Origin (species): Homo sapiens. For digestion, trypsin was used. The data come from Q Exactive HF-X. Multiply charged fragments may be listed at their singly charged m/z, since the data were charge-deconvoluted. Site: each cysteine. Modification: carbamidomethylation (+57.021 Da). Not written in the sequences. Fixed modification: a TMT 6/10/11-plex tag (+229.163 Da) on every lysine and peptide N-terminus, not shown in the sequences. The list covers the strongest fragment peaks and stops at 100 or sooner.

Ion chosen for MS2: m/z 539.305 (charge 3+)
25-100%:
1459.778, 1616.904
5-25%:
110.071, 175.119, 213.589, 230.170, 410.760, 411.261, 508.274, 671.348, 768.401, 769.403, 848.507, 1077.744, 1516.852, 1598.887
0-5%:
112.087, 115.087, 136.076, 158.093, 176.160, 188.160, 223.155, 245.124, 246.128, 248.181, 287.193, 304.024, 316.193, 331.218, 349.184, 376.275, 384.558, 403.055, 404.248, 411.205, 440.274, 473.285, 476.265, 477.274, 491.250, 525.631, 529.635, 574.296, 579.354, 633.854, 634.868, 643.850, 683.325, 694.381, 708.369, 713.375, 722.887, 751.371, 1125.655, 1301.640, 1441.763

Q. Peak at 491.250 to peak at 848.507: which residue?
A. Here the gap is 357.257, a match for lysine (K) with a TMT 6/10/11-plex tag with its residue mass of 357.258.

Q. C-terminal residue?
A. Residue: arginine (R).

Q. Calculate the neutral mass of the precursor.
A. Taking the proton mass 1.00728 off the m/z and then multiplying by 3 gives 1614.893 Da.

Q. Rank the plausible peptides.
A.
1) TCKPPPQSSR (0.99)

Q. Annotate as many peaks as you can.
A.
  112.087 imm R-NH3
  158.093 y1-NH3
  175.119 y1
  230.170 tag ion
  245.124 y2-NH3
  331.218 b1
  349.184 y3
  473.285 b4++
  491.250 b2
  574.296 y5
  671.348 y6
  751.371 y7-NH3
  768.401 y7
  848.507 b3
  1125.655 y8

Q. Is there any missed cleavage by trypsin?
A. It has none.